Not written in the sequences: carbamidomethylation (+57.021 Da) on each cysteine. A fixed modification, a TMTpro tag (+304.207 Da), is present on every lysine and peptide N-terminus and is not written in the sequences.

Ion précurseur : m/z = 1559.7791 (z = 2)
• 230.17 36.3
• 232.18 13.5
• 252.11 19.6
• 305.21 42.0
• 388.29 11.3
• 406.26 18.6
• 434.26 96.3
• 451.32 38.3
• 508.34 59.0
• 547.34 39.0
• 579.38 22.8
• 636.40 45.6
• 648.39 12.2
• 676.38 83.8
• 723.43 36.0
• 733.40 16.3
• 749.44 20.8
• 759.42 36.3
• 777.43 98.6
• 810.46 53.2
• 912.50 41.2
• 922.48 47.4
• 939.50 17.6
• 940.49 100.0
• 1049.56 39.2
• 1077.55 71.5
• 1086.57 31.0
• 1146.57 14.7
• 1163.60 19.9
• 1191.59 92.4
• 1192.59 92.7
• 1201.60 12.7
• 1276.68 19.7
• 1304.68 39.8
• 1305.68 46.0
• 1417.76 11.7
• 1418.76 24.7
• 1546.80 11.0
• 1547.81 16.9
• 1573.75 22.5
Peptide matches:
  EIETYHNLLEGGQEDFESSGAGK 0.99
Modified residues: only the fixed ones
Error: +1.6 ppm
Matched intensity: 91%
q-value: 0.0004
Protein match: Keratin, type I cytoskeletal 9 (KRT9, P35527)
Location: 450-472
Stretches of unproven order: G11-E14
Interpreted peaks:
451.32	y1
508.34	y2
579.38	y3
636.40	y4
723.43	y5
810.46	y6
939.50	y7
1086.57	y8
1201.60	y9
434.26	b1
547.34	b2
676.38	b3
777.43	b4
940.49	b5
1077.55	b6
1191.59	b7
1304.68	b8
1417.76	b9
1546.80	b10
759.42	b4-H2O
922.48	b5-H2O
406.26	a1
648.39	a3
749.44	a4
912.50	a5
1049.56	a6
1163.60	a7
1276.68	a8
252.11	internal-HN
305.21	cleaved tag
1192.59	b7 iso1
1305.68	b8 iso1
1547.81	b10 iso1

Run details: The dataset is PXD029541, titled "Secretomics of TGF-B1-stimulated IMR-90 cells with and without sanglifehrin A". The sample under study is from Homo sapiens. Conditioned medium (secretome) of IMR-90 fibroblasts; trypsin digestion, TMT labelling, pooling and fractionation; LC-MS/MS on an Orbitrap Fusion Lumos. Conditions of this sample: strain: IMR-90; material: lung fibroblast culture supernatant (secretome); method: TMT multiplexed, Orbitrap Fusion Lumos; extract: tryptic peptides. The protein sample was treated with trypsin for digestion.